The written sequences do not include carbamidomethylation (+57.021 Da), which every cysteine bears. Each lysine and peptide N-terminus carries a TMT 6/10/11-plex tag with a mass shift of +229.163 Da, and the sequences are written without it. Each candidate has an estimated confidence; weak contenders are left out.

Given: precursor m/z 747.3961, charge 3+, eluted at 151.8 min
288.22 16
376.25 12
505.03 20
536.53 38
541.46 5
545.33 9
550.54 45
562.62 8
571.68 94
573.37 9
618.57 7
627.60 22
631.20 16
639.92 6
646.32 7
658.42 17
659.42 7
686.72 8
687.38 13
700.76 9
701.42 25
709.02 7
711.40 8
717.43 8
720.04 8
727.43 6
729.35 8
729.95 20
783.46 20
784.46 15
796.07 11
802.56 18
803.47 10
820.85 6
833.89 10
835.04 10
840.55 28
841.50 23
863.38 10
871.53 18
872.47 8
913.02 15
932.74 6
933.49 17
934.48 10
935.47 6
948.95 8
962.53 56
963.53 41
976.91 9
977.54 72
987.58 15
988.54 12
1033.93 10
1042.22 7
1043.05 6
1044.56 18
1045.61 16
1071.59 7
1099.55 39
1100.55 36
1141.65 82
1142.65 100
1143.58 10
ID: DSLLSGCHPGFGPLGVELR [0.99]
Chemical formula: C96[13C]4H159N26[15N]O29S
Theoretical neutral mass: 2239.1622 Da
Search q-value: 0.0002
From protein: DNA polymerase subunit gamma-2 (POLG2, Q9UHN1)
Location: 89-107
Taxon: Homo sapiens
Precursor neutral mass: 2239.166 Da
Ion assignments: y2 (288.22) | b3 (545.33) | b8(2+) (550.54) | y11(2+) (571.68) | y5 (573.37) | b10-18(2+) (618.57) | b10(2+) (627.60) | y12(2+) (639.92) | b4 (658.42) | b4+i (659.42) | b11(2+) (700.76) | a5 (717.43) | y13(2+) (720.04) | b5-18 (727.43) | b12(2+) (729.35) | y7 (783.46) | b6 (802.56) | b6+i (803.47) | y8 (840.55) | b7 (962.53) | b7+i (963.53) | b17(2+) (976.91) | y9 (987.58) | y9+i (988.54) | y10 (1044.56) | a8 (1071.59) | b8 (1099.55) | y11 (1141.65)

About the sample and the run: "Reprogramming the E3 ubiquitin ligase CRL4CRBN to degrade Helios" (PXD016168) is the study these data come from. Organism: Homo sapiens. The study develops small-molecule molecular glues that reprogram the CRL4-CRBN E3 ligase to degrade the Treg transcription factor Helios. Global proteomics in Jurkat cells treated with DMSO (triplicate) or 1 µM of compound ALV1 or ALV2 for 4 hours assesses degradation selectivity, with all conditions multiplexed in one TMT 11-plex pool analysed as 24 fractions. Digestion protease: trypsin. Mass spectrometer: Orbitrap Fusion Lumos. Fragmentation method: CID. Fragment masses are of low resolution, good to about 0.5 m/z.